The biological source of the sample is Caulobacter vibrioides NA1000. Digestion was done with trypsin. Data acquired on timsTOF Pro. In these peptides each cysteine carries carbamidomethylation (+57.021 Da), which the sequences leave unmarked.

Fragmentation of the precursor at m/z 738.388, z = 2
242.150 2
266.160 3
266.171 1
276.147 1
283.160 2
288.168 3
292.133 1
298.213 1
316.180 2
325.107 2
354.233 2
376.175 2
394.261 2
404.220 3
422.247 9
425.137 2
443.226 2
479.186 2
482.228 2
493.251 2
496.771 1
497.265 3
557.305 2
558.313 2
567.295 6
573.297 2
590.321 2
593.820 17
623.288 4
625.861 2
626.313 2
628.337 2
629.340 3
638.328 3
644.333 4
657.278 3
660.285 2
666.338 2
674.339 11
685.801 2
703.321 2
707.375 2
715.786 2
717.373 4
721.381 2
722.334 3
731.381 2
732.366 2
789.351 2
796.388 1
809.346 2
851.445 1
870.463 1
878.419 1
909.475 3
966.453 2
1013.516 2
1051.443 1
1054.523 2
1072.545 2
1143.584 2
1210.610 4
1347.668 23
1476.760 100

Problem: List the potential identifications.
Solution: KHGVSEGTIYAWK
Confidence: almost certain, 99%

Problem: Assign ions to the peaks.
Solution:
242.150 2 unknown
266.160 3 b2
266.171 1 unknown
276.147 1 unknown
283.160 2 unknown
288.168 3 unknown
292.133 1 unknown
298.213 1 unknown
316.180 2 unknown
325.107 2 unknown
354.233 2 unknown
376.175 2 unknown
394.261 2 unknown
404.220 3 unknown
422.247 9 b4
425.137 2 unknown
443.226 2 unknown
479.186 2 unknown
482.228 2 unknown
493.251 2 unknown
496.771 1 unknown
497.265 3 unknown
557.305 2 unknown
558.313 2 unknown
567.295 6 y4
573.297 2 unknown
590.321 2 unknown
593.820 17 unknown
623.288 4 unknown
625.861 2 unknown
626.313 2 unknown
628.337 2 unknown
629.340 3 unknown
638.328 3 b6
644.333 4 unknown
657.278 3 unknown
660.285 2 unknown
666.338 2 unknown
674.339 11 y12(2+)
685.801 2 unknown
703.321 2 unknown
707.375 2 unknown
715.786 2 unknown
717.373 4 unknown
721.381 2 unknown
722.334 3 unknown
731.381 2 unknown
732.366 2 unknown
789.351 2 unknown
796.388 1 b8
809.346 2 unknown
851.445 1 unknown
870.463 1 unknown
878.419 1 unknown
909.475 3 b9
966.453 2 unknown
1013.516 2 unknown
1051.443 1 unknown
1054.523 2 y9
1072.545 2 b10
1143.584 2 b11
1210.610 4 y11
1347.668 23 y12
1476.760 100 unknown

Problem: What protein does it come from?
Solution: Transposase (CCNA_00548, A0A0H3CAT5), residues 30 to 42.

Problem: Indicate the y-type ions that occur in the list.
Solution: y4, y9, y11 and y12.

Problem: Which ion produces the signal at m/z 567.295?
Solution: Identity of m/z 567.295: y4 - the last 4 residues (YAWK), charge 1+.